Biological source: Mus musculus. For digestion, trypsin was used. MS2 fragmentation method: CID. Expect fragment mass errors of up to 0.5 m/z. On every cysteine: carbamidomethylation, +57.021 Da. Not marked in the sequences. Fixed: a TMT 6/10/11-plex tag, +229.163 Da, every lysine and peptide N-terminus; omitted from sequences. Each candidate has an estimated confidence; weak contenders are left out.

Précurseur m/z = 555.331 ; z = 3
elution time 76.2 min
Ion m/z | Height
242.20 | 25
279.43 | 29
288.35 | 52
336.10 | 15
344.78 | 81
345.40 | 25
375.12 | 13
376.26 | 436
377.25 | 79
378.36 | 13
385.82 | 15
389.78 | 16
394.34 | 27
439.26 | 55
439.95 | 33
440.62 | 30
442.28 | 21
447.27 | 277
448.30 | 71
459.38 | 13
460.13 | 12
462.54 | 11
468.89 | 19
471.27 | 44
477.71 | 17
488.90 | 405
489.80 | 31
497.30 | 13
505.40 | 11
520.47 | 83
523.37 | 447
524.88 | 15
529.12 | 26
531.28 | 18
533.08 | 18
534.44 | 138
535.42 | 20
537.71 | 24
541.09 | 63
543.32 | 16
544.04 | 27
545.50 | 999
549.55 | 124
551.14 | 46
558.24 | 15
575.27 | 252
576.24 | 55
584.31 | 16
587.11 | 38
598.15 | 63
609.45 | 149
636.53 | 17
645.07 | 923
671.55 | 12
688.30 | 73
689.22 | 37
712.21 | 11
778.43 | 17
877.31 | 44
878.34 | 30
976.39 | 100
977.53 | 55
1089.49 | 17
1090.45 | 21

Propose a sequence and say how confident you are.
1. EQYQVVIQAK - 0.99

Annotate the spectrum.
mz,ion
344.78,y4++
376.26,y1
377.25,y1 13C
394.34,y5++
439.26,b5++
447.27,y2
448.30,y2 13C
488.90,b6++
545.50,b7++
549.55,p-H2O+++
575.27,y3
576.24,y3 13C
609.45,b8++
645.07,b9++
688.30,y4
689.22,y4 13C
877.31,b5
878.34,b5 13C
976.39,b6
977.53,b6 13C
1089.49,b7

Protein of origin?
Cadherin-10 (Cdh10, P70408), residues 231 to 240 (not unique: other genes encoding it, 2).

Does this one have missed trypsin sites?
Count: 0.

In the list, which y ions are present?
y1, y2, y3, y4 and y5.

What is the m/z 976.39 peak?
The m/z 976.39 peak is b6, meaning the first 6 residues (EQYQVV), charge 1+.